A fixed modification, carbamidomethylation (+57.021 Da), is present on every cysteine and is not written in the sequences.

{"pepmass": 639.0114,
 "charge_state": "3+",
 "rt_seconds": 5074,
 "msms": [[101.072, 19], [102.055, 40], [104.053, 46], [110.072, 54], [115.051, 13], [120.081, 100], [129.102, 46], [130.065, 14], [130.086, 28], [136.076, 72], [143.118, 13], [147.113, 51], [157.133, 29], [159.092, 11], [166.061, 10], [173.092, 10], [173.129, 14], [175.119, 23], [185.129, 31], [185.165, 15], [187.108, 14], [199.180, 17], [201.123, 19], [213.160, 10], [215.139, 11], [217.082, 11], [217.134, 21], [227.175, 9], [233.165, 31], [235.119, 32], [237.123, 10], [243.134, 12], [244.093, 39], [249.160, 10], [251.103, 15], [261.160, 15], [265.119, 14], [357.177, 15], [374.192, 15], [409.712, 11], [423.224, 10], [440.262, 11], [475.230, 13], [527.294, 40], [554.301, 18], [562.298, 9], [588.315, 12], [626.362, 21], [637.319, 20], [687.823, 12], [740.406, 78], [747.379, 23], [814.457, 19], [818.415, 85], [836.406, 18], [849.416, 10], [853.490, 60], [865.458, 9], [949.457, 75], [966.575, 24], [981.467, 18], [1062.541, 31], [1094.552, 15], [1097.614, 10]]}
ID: PHLVDQGAMLLNVSGHVK (0.99)
Chemical formula: C84H139N25O24S
Theoretical neutral mass: 1914.0146 Da
Cleavages seen: 11 of 17
Neutral mass: 1914.012 Da
Labelled peaks: 101.072 immonium Q, 104.053 immonium M, 110.072 immonium H, 129.102 y1-H2O+, 130.086 y1-NH3+, 147.113 y1+, 185.165 internal LV-CO, 187.108 internal VS, 199.180 internal LL-CO, 213.160 internal LV, 227.175 internal LL, 235.119 b2+, 244.093 internal DQ, 374.192 b7++, 409.712 b8++, 440.262 y4+, 475.230 b9++, 527.294 y5+, 562.298 b5+, 588.315 b11++, 626.362 y6+, 740.406 y7+, 747.379 b7+, 818.415 b8+, 853.490 y8+, 949.457 b9+, 966.575 y9+, 1062.541 b10+, 1097.614 y10+

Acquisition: Organism: Homo sapiens. Conditions of this sample: material: saliva; clinical group: healthy; fraction: 8. Digested with trypsin. MS/MS fragmentation: HCD.